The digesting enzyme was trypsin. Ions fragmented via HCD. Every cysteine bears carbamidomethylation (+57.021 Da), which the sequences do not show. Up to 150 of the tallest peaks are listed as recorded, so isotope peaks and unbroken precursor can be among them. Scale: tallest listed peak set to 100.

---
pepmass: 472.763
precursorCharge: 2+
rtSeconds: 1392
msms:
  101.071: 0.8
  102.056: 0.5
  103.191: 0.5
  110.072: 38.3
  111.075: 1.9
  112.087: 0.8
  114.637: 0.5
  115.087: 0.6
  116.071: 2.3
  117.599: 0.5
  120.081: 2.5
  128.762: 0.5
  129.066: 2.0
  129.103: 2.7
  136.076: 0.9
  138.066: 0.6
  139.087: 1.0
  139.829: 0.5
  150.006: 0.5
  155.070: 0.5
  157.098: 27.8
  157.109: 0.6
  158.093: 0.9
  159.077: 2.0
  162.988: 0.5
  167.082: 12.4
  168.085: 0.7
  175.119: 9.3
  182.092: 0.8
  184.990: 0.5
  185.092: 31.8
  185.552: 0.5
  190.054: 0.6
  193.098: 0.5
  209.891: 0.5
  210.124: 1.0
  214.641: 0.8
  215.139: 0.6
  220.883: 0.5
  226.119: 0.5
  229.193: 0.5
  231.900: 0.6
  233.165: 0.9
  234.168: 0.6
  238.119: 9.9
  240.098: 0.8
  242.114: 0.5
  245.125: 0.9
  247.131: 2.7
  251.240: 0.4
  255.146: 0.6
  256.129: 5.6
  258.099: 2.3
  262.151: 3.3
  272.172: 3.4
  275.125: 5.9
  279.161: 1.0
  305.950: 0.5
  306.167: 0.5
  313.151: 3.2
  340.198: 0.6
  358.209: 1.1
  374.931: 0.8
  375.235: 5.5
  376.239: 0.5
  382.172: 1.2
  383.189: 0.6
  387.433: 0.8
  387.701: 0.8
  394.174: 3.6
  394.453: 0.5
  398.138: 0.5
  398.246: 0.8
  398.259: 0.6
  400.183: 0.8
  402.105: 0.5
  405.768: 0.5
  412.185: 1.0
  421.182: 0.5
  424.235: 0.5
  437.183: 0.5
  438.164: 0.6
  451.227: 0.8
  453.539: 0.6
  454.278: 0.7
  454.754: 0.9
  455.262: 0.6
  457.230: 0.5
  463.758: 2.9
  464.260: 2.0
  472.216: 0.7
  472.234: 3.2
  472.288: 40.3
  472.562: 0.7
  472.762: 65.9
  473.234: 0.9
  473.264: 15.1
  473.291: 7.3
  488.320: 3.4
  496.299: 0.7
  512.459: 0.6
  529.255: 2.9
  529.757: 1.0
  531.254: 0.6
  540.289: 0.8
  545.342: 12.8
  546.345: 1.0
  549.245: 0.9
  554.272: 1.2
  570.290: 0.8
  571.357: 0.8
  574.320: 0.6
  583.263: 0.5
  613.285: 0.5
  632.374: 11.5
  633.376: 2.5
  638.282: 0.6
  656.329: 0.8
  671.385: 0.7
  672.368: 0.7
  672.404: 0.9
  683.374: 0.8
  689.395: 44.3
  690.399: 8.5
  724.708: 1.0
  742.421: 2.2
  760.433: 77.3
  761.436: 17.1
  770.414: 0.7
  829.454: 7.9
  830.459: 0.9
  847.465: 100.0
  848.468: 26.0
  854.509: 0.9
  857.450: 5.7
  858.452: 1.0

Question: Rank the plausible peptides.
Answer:
  PSAGSGILSR (confident)

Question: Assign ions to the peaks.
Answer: 175.119 -> y1, 262.151 -> y2, 375.235 -> y3, 488.320 -> y4, 545.342 -> y5, 632.374 -> y6, 689.395 -> y7, 760.433 -> y8, 847.465 -> y9, 424.235 -> y9^2, 185.092 -> b2, 256.129 -> b3, 313.151 -> b4, 400.183 -> b5, 570.290 -> b7, 683.374 -> b8, 157.109 -> y1-18, 158.093 -> y1-17, 245.125 -> y2-17, 358.209 -> y3-17, 671.385 -> y7-18, 672.368 -> y7-17, 742.421 -> y8-18, 829.454 -> y9-18, 167.082 -> b2-18, 238.119 -> b3-18, 382.172 -> b5-18, 157.098 -> a2, 463.758 -> precursor-18^2, 472.762 -> precursor^2, 101.071 -> AG-28 internal, 129.066 -> AG internal, 159.077 -> SA internal, 112.087 -> R-17 immonium, 168.085 -> b2-18 13C, 376.239 -> y3 13C, 464.260 -> precursor-18^2 13C, 473.264 -> precursor^2 13C, 546.345 -> y5 13C, 633.376 -> y6 13C, 690.399 -> y7 13C, 761.436 -> y8 13C, 830.459 -> y9-18 13C, 848.468 -> y9 13C

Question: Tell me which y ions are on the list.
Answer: y1, y2, y3, y4, y5, y6, y7, y8 and y9.